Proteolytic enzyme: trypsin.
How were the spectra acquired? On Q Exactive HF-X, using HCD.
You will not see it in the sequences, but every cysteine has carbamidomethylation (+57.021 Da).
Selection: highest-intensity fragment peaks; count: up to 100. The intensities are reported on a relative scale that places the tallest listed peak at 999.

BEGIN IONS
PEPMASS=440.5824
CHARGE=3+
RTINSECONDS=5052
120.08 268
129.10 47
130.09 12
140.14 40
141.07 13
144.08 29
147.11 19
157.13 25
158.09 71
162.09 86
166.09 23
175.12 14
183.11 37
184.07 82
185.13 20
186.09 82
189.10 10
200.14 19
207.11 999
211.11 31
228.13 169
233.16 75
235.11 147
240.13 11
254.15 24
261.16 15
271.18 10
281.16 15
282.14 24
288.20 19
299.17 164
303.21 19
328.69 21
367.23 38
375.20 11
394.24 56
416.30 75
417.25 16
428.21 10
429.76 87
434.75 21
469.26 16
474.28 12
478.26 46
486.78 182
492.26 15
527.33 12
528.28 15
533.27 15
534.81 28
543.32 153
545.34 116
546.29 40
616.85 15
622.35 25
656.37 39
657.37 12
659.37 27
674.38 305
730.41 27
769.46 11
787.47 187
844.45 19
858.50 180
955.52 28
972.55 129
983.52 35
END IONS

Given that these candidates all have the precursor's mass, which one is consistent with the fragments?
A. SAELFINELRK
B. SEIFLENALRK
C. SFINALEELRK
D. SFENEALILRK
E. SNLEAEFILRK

C fits best.

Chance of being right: 0.99
Labelled peaks:
  120.08 immonium F
  129.10 y1-H2O
  130.09 y1-NH3
  147.11 y1
  157.13 internal-AL-CO
  158.09 internal-NA-CO
  185.13 internal-AL
  186.09 internal-NA
  200.14 y3-NH3(2+)
  207.11 a2
  228.13 internal-IN
  233.16 internal-FI-CO
  235.11 b2
  261.16 internal-FI
  299.17 internal-INA
  303.21 y2
  328.69 y5-H2O(2+)
  375.20 internal-FIN
  394.24 y6(2+)
  416.30 y3
  428.21 internal-NALE
  429.76 y7(2+)
  478.26 y8-NH3(2+)
  486.78 y8(2+)
  527.33 y4-H2O
  528.28 internal-EELR
  533.27 b5
  534.81 y9-NH3(2+)
  543.32 y9(2+)
  545.34 y4
  616.85 y10(2+)
  656.37 y5-H2O
  674.38 y5
  769.46 y6-H2O
  787.47 y6
  858.50 y7
  955.52 y8-NH3
  972.55 y8